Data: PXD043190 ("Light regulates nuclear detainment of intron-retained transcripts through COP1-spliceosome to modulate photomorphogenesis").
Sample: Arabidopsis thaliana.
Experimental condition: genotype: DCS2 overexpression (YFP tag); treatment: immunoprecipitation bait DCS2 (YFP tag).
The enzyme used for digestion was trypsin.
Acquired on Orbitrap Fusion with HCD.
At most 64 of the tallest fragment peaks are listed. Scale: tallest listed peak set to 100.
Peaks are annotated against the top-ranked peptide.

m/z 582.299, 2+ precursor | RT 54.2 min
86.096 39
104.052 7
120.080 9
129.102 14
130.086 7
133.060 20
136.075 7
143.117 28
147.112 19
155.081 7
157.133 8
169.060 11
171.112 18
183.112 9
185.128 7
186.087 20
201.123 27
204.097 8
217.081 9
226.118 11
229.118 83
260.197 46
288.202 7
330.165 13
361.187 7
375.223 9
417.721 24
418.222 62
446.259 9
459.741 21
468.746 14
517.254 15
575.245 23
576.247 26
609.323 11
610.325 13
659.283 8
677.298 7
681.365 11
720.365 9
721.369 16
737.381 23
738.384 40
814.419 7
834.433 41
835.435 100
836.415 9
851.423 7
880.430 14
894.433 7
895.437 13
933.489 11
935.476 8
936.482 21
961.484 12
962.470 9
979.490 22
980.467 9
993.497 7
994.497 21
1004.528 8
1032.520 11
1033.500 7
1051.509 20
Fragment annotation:
| m/z | ion |
|---|---|
| 147.112 | y1 +K |
| 260.197 | y2 +L |
| 375.223 | y3 +D |
| 446.259 | y4 +A |
| 609.323 | y5 +Y |
| 737.381 | y7 +GA |
| 834.433 | y8 +P |
| 417.721 | y8^2+ |
| 935.476 | y9 +T |
| 229.118 | b2 +ID |
| 330.165 | b3 +T |
| 129.102 | y1-H2O |
| 130.086 | y1-NH3 |
| 201.123 | a2 |
| 226.118 | internal-PGA |
| 575.245 | internal-PGAYAD |
| 86.096 | immonium L/I |
| 136.075 | immonium Y |
Candidate sequences:
1. IDTPGAYADLK, firm
Calculated monoisotopic mass: 1162.5870 Da
Share of listed intensity explained: 36%
Bonds covered: 8 of 10